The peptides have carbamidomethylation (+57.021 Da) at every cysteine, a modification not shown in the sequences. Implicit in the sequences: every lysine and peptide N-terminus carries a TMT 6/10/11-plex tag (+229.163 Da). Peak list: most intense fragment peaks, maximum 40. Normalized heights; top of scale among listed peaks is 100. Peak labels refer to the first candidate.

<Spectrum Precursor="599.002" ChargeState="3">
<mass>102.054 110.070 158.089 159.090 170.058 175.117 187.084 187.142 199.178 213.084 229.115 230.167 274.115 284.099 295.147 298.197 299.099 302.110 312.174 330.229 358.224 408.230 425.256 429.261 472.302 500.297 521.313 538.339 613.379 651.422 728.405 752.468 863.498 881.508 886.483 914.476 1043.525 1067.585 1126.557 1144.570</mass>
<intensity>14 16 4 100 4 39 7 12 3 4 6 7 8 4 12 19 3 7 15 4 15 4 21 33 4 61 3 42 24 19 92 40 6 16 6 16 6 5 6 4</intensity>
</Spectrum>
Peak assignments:
immonium E 102.05
immonium H 110.07
y1-NH3 158.09
immonium W 159.09
y1 175.12
int. ID 229.12
intact tag 230.17
int. DW-CO 274.12
y2-NH3 295.15
int. DW 302.11
y2 312.17
a1 330.23
b1 358.22
y3-NH3 408.23
y3 425.26
b2 429.26
a3 472.30
b3 500.30
y4-NH3 521.31
y4 538.34
b4 613.38
y5 651.42
b5 728.41
y6 752.47
y7-H2O 863.50
y7 881.51
a6 886.48
b6 914.48
b7 1043.53
y8 1067.59
b8-H2O 1126.56
b8 1144.57
Peptide call: QAAIDWETILLHR
Reliability: 0.99
Runners-up: n/a
PTMs: only the fixed ones; Cleavages seen: 12 of 12; Protein match: Uncharacterized protein (NEMVEDRAFT_v1g201975, A7RTM3); Protein's organism: Nematostella vectensis

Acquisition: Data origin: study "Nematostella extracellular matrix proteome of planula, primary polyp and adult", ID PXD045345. The specimen is from Nematostella vectensis. Sample conditions: material: decellularized mesoglea (extracellular matrix). Proteolytic enzyme: trypsin. Tandem mass spectra were obtained on Q Exactive.